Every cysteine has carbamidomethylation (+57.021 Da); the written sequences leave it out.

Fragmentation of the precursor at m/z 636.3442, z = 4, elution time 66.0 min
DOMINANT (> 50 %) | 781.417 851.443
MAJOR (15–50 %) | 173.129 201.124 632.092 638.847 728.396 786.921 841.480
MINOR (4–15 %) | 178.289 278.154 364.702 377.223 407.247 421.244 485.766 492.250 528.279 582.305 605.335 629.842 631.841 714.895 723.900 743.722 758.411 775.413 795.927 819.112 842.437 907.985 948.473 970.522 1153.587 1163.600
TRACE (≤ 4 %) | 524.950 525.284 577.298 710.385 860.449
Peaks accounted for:
a2 173.13
b2 201.12
y2 278.15
b6^2 364.70
y3 377.22
b7^2 421.24
b8^2 485.77
y4 492.25
y15^3 524.95
y15^3 M+1 525.28
int LREE 528.28
b11^2 577.30
y10^2 582.31
y5 605.34
y11-H2O^2 629.84
parent-H2O^4 631.84
parent-NH3^4 632.09
y11^2 638.85
b6-H2O 710.39
y13-H2O^2 714.90
y13^2 723.90
b6 728.40
y20^3 743.72
y14^2 758.41
y21^3 781.42
y15^2 786.92
y22^3 819.11
b7 841.48
y16-H2O^2 842.44
y16^2 851.44
y17^2 907.99
y8 948.47
b8 970.52
b11 1153.59
y10 1163.60
Putative peptide: SLLREEIEGS[Dehydrated]GILSKDDIIDVMK (probable)
Modified residues: dehydration on S10; Elemental formula: C110H188N28O38S; Calculated monoisotopic mass: 2541.3360 Da; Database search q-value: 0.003; Order taken from the database: R4-E6, S14-K15, D16-I18, M22-K23

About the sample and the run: Source organism: Escherichia coli. Sample details: fraction: peptide SEC fraction 7. The sample was digested using trypsin. Precursors were fragmented using HCD; instrument: Orbitrap Fusion Lumos.